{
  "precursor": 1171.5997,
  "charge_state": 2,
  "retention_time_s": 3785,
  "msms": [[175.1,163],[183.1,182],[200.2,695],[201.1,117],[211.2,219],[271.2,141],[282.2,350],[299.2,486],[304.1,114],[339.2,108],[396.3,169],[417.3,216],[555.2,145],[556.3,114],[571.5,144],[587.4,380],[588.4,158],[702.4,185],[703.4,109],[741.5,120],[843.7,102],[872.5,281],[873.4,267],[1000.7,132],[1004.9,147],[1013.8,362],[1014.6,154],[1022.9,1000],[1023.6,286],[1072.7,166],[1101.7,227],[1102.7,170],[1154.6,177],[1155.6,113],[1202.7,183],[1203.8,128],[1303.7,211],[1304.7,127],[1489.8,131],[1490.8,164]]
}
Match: (carb)-GVVPLAGTDGETTTQGLDGLLER
Assignment confidence: 85%
Other candidates: none
Modified residues: carbamylation on the N-terminus
Formula: C98H164N28O38
Bond coverage: 14 of 22
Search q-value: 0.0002
Residues the ladder does not order: G1-V2, L5-D9, G10-E11, G16-L17, G19-L20
What each peak is:
175.1 → y(1)
304.1 → y(2)
417.3 → y(3)
587.4 → y(5)
702.4 → y(6)
872.5 → y(8)
1000.7 → y(9)
1101.7 → y(10)
1202.7 → y(11)
1303.7 → y(12)
1489.8 → y(14)
1022.9 → y(20)(2+)
200.2 → b(2)
299.2 → b(3)
396.3 → b(4)
1013.8 → y(20)-H2O(2+)
271.2 → a(3)
588.4 → y(5) M+1
703.4 → y(6) M+1
1102.7 → y(10) M+1
1203.8 → y(11) M+1
1304.7 → y(12) M+1

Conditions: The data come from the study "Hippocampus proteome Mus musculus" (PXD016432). This one is from Mus musculus. Digestion was done with trypsin. Acquisition details: instrument Orbitrap Fusion ETD, fragmentation HCD. Fragment tolerance: 0.5 m/z.